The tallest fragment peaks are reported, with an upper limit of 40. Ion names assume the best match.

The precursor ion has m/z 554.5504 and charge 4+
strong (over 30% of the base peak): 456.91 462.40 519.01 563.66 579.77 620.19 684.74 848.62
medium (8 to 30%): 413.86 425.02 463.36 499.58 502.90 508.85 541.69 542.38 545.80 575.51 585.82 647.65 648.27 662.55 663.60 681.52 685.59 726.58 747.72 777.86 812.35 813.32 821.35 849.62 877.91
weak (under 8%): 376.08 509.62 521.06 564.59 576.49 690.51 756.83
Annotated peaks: 462.40 -> y3 +WTR | 575.51 -> y4 +L | 662.55 -> y5 +S | 848.62 -> y6 +W | 425.02 -> y6^2 | 726.58 -> b7 | 499.58 -> b10^2 +TAV | 563.66 -> b11^2 +Q | 376.08 -> b11^3 | 620.19 -> b12^2 +L | 684.74 -> b13^2 +E | 456.91 -> b13^3 | 777.86 -> b14^2 +W | 519.01 -> b14^3 | 821.35 -> b15^2 +S | 877.91 -> b16^2 +L | 681.52 -> b18^3 +WT | 463.36 -> y3 isotope | 576.49 -> y4 isotope | 663.60 -> y5 isotope | 849.62 -> y6 isotope
Proposed peptide: AHAVHPITAVQLEWSLWTR
Est. probability: 0.99
Alternative assignments: none close
Mods: none | Chemical formula: C103H155N29O26 | Calculated monoisotopic mass: 2214.1698 Da | Error: +1.2 ppm | Intensity explained: 65% | Bond coverage: 9 of 18 | From protein: NADP-dependent oxidoreductase domain-containing protein (SELMODRAFT_270369, D8QWD5) | Residues: 168-186 | Order not shown by the fragments: A1-I7, T8-V10, W17-T18

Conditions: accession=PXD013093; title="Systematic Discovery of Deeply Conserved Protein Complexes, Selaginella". The sample derives from Selaginella moellendorffii. Sample details: run type: fraction series; material: green tissue; extract: native protein extract, size exclusion chromatography; fraction: SEC fraction 26. Digestion protease: trypsin. MS used: Orbitrap Fusion Lumos. Fragment masses are of low resolution, good to about 0.5 m/z.